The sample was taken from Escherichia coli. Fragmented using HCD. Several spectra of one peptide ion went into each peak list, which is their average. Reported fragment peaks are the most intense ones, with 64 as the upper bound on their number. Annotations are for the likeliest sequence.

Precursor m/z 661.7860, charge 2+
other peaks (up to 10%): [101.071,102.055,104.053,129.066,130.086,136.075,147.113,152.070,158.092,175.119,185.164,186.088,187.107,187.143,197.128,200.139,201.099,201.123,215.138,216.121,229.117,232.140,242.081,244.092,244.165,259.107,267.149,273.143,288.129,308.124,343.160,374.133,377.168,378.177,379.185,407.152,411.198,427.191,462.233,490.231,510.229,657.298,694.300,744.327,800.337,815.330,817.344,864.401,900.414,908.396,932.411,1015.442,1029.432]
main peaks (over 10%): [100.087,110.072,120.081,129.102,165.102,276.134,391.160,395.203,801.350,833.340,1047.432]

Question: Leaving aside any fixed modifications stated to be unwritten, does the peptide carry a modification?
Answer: Yes, modified as follows: dioxidation on V4.

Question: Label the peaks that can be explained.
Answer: {"y1 +R": 175.119, "y2 +G": 232.140, "y3 +Y": 395.203, "y4 +D": 510.229, "y5 +F": 657.298, "y6 +S": 744.327, "y7 +G": 801.350, "y8 +V[+31.9898]": 932.411, "y9 +D": 1047.432, "b2 +FQ": 276.134, "b3 +D": 391.160, "y1-NH3": 158.092, "y3-NH3": 378.177, "y9-H2O": 1029.432, "b2-NH3": 259.107, "b3-NH3": 374.133, "internal QD": 244.092, "internal GSFD": 407.152, "immonium Q": 101.071, "immonium F": 120.081, "immonium Y": 136.075}

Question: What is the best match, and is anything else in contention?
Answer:
- FQDV[+31.9898]GSFDYGR	99%

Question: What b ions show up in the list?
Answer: b2 and b3.

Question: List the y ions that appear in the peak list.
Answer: y1, y2, y3, y4, y5, y6, y7, y8 and y9.

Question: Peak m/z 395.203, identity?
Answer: The annotation at m/z 395.203 is y3, which stands for the last 3 residues (YGR), charge 1+.

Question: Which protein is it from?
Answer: Outer membrane porin C (ompC, P06996), residues 103 to 113.